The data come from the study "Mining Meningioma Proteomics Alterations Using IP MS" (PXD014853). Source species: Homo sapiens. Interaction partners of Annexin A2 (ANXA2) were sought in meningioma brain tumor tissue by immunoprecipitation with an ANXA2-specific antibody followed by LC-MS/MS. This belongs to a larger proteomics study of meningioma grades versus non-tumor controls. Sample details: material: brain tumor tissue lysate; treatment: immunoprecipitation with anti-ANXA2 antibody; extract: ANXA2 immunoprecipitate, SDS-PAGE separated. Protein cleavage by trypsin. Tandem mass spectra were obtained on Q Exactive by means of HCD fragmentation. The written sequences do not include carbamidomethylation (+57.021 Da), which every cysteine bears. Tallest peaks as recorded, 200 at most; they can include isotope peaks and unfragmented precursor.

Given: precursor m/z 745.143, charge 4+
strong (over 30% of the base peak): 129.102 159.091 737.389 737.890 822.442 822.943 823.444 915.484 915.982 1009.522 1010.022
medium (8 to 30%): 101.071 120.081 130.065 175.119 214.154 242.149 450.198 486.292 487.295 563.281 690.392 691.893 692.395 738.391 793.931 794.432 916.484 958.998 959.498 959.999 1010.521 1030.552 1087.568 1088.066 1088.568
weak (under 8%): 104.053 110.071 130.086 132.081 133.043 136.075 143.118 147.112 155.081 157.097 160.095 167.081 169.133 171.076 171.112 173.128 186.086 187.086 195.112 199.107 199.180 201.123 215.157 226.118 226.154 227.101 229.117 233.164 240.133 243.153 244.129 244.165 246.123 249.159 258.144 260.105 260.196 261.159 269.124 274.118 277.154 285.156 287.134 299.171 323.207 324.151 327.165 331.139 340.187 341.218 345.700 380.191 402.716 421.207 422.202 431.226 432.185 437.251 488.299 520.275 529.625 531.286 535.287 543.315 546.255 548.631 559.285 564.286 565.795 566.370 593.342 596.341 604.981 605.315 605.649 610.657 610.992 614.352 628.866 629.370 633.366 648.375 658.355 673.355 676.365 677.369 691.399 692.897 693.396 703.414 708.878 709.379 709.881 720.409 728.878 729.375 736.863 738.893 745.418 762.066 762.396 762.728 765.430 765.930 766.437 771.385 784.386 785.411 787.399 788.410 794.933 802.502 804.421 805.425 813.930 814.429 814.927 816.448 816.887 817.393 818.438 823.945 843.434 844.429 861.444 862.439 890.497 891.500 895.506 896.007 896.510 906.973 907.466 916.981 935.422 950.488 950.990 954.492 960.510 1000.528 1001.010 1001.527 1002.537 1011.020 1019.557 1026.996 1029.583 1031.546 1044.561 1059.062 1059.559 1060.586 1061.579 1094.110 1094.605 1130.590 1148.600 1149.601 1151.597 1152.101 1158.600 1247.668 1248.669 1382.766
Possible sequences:
1) [Carbamyl]-DKYILQGVTSWGLGCARPNKPGVYVR | 0.65
2) DK[Carbamyl]YILQGVTSWGLGCARPNKPGVYVR | 0.15
These differ only in where the modification sits.
Observed mass: 2976.543 Da
Ion assignments (first sequence): 101.07 [imm. Q] | 129.10 [int. GV-CO] | 133.04 [imm. C(cam)] | 136.08 [imm. Y] | 143.12 [int. GL-CO] | 155.08 [int. PG] | 157.10 [int. GV] | 159.09 [imm. W] | 160.10 [imm. W M+1] | 171.11 [int. GL] | 173.13 [int. VT-CO] | 175.12 [y1] | 186.09 [int. QG] | 201.12 [int. VT] | 214.15 [int. LQ-CO] | 215.16 [int. LQ-CO M+1] | 226.15 [int. KP] | 240.13 [int. GVT-H2O] | 242.15 [int. LQ] | 243.15 [int. LQ M+1] | 246.12 [int. SW-CO] | 249.16 [int. YI-CO] | 258.14 [int. GVT] | 269.12 [b2-H2O] | 274.12 [int. SW] | 277.15 [int. YI] | 285.16 [int. QGV] | 287.13 [b2] | 299.17 [int. LQG] | 331.14 [int. SWG] | 345.70 [y6^2] | 402.72 [b6^2] | 422.20 [a3] | 431.23 [b7^2] | 432.19 [b3-H2O] | 437.25 [y3] | 450.20 [b3] | 529.63 [y14^3] | 531.29 [b9^2] | 535.29 [a4] | 546.26 [b4-NH3] | 548.63 [y15^3] | 563.28 [b4] | 564.29 [b4 M+1] | 565.80 [b10-H2O^2] | 593.34 [y5] | 610.66 [y16^3] | 610.99 [y16^3 M+1] | 628.87 [y11^2] | 629.37 [y11^2 M+1] | 658.36 [b5-H2O] | 673.36 [y18^3] | 676.37 [b5] | 677.37 [b5 M+1] | 690.39 [y6] | 691.40 [y6 M+1] | 708.88 [y12^2] | 709.38 [y12^2 M+1] | 709.88 [y12^2 M+2] | 728.88 [y13-NH3^2] | 729.38 [y13-NH3^2 M+1] | 737.39 [y13^2] | 737.89 [y13^2 M+1] | 738.39 [y13^2 M+2] | 738.89 [y13^2 M+3] | 785.41 [y14-NH3^2] | 787.40 [b6-NH3] | 793.93 [y14^2] | 794.43 [y14^2 M+1] | 794.93 [y14^2 M+2] | 804.42 [b6] | 805.43 [b6 M+1] | 813.93 [y15-NH3^2] | 814.43 [y15-NH3^2 M+1] | 814.93 [y15-NH3^2 M+2] | 822.44 [y15^2] | 822.94 [y15^2 M+1] | 823.44 [y15^2 M+2] | 823.95 [y15^2 M+3] | 843.43 [b7-H2O] | 861.44 [b7] | 862.44 [b7 M+1] | 906.97 [y16-NH3^2] | 915.48 [y16^2] | 915.98 [y16^2 M+1] | 916.48 [y16^2 M+2] | 916.98 [y16^2 M+3] | 950.49 [y17-NH3^2] | 950.99 [y17-NH3^2 M+1] | 959.00 [y17^2] | 959.50 [y17^2 M+1] | 960.00 [y17^2 M+2] | 1001.01 [y18-NH3^2] | 1009.52 [y18^2] | 1010.02 [y18^2 M+1] | 1010.52 [y18^2 M+2] | 1011.02 [y18^2 M+3] | 1029.58 [y9] | 1059.06 [y19^2] | 1059.56 [y19^2 M+1] | 1087.57 [y20^2] | 1088.07 [y20^2 M+1] | 1088.57 [y20^2 M+2] | 1130.59 [b10-H2O] | 1148.60 [b10] | 1149.60 [b10 M+1] | 1151.60 [y21^2] | 1152.10 [y21^2 M+1]